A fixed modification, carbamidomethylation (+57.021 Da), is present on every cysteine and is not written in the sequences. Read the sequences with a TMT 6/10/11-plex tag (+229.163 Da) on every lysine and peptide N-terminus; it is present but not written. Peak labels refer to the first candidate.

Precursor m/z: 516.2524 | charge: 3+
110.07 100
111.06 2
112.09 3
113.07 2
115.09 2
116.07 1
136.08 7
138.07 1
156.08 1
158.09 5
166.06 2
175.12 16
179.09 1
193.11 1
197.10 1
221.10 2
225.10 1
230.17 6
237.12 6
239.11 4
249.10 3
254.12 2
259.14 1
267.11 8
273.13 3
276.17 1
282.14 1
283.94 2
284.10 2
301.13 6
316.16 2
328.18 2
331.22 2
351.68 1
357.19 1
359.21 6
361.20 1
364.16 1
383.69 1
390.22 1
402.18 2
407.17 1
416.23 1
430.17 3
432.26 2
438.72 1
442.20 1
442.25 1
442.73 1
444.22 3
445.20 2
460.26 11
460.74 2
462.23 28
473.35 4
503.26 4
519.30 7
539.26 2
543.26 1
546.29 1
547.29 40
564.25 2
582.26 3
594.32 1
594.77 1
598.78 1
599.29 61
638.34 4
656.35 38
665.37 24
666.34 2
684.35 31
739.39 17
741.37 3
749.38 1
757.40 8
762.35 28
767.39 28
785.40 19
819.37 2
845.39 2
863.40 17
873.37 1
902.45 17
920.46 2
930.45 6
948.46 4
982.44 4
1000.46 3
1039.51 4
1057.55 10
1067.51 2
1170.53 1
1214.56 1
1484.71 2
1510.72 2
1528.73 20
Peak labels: 175.12 -> y1 +R, 276.17 -> y2 +T, 462.23 -> y4 +EG, 599.29 -> y5 +H, 762.35 -> y6 +Y, 863.40 -> y7 +T, 1000.46 -> y8 +H, 594.77 -> y10++ +TS, 359.21 -> b1 +E, 460.26 -> b2 +T, 547.29 -> b3 +S, 684.35 -> b4 +H, 785.40 -> b5 +T, 948.46 -> b6 +Y, 543.26 -> b7++ +H, 1214.56 -> b8 +E, 158.09 -> y1-NH3, 259.14 -> y2-NH3, 316.16 -> y3-NH3, 444.22 -> y4-H2O, 445.20 -> y4-NH3, 582.26 -> y5-NH3, 845.39 -> y7-H2O, 982.44 -> y8-H2O, 1170.53 -> y10-H2O, 442.25 -> b2-H2O, 666.34 -> b4-H2O, 767.39 -> b5-H2O, 930.45 -> b6-H2O, 1067.51 -> b7-H2O, 598.78 -> b8-H2O++, 331.22 -> a1, 432.26 -> a2, 519.30 -> a3, 656.35 -> a4, 757.40 -> a5, 920.46 -> a6, 197.10 -> int SH-CO, 221.10 -> int HT-H2O, 225.10 -> int SH, 239.11 -> int HT, 249.10 -> int HE-H2O, 267.11 -> int HE, 273.13 -> int YH-CO, 301.13 -> int YH, 402.18 -> int HTY, 430.17 -> int YHE, 110.07 -> imm H, 112.09 -> imm R-NH3, 136.08 -> imm Y, 230.17 -> intact tag
Assignment: ETSHTYHEGTR 0.99
PTMs: only the fixed ones | Elemental formula: C62[13C]4H100N19[15N]O23 | Theoretical neutral mass: 1545.7375 Da | Precursor error: -1.4 ppm | Cleavages seen: 10 of 10 | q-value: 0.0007 | Source protein: Uncharacterized protein (NEMVEDRAFT_v1g238805, A7RJU3)

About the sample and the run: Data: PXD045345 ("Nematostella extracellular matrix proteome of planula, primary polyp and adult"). Organism: Nematostella vectensis. The proteins had been digested by trypsin. Instrument for these spectra: Q Exactive.